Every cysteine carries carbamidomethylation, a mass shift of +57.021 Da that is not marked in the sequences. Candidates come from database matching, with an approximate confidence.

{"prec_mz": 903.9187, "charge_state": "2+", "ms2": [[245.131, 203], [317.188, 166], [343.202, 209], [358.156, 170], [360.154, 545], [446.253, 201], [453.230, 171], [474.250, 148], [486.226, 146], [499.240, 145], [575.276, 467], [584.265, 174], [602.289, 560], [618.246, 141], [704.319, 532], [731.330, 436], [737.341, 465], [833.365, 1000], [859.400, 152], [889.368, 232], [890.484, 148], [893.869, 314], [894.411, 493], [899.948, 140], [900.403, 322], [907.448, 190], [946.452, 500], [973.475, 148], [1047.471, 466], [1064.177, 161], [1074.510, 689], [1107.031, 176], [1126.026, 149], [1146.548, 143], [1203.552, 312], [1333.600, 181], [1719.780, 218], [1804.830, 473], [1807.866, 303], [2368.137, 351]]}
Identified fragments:
343.202 → y3 +APR
737.341 → y6 +CFS
900.403 → y7 +Y
1047.471 → y8 +F
1146.548 → y9 +V
907.448 → b7
Proposed peptide: FQEQQVFYCFSAPR
Est. probability: 0.90
PTMs: only the fixed ones; Calculated mass: 1805.8195 Da; Error: +1.8 ppm; Bond coverage: 5 of 13; Source protein: Calcium-activated potassium channel subunit beta-1 (KCNMB1, Q16558); Residues: 127-140; Species: Homo sapiens; Neutral mass: 1805.823 Da

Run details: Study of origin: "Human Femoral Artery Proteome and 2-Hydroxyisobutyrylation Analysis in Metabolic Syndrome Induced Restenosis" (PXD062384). Organism of origin: Homo sapiens. For digestion, trypsin was used. Mass spectrometer used: timsTOF Pro. Processing: isotope clusters collapsed and converted to charge 1; other peaks left as measured.